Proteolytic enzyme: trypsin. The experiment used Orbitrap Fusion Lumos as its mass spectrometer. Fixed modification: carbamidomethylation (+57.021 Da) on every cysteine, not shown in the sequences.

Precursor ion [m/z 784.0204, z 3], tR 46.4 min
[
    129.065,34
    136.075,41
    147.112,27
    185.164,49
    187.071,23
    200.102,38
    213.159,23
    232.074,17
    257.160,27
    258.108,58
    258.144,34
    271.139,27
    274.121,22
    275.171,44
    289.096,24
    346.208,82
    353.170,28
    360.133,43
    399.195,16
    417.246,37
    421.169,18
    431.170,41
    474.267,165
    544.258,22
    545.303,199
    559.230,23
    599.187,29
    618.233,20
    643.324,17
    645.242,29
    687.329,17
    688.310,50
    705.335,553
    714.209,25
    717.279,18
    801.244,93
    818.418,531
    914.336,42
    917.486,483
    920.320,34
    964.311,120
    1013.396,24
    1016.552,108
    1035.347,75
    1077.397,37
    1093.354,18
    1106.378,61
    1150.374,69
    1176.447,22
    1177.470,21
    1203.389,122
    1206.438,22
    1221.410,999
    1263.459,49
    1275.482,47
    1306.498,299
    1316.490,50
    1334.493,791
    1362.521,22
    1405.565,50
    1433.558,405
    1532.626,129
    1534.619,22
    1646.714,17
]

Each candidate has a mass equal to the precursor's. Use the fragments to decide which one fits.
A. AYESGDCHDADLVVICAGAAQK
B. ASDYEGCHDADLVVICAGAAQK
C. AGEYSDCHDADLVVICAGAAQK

C, peptide AGEYSDCHDADLVVICAGAAQK. Ion types: b and y; matched: 19 for A, 19 for B and 22 for C.

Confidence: 99%
Peak annotations: {"129.065": "b2", "136.075": "Imm-Y", "147.112": "y1", "185.164": "internal LV-CO", "187.071": "internal GE", "200.102": "internal AQ", "213.159": "internal LV", "232.074": "internal CA", "257.160": "y2-H2O", "258.108": "b3", "258.144": "y2-NH3", "271.139": "internal AAQ", "274.121": "internal IC", "275.171": "y2", "289.096": "internal CAG", "346.208": "y3", "353.170": "y7(2+)", "360.133": "internal CAGA", "417.246": "y4", "421.169": "b4", "474.267": "y5", "545.303": "y6", "688.310": "y7-NH3", "705.335": "y7", "717.279": "b13(2+)", "818.418": "y8", "917.486": "y9", "920.320": "b8", "1016.552": "y10", "1035.347": "b9", "1106.378": "b10", "1203.389": "b11-H2O", "1221.410": "b11", "1306.498": "a12", "1316.490": "b12-H2O", "1334.493": "b12", "1405.565": "a13", "1433.558": "b13", "1532.626": "b14"}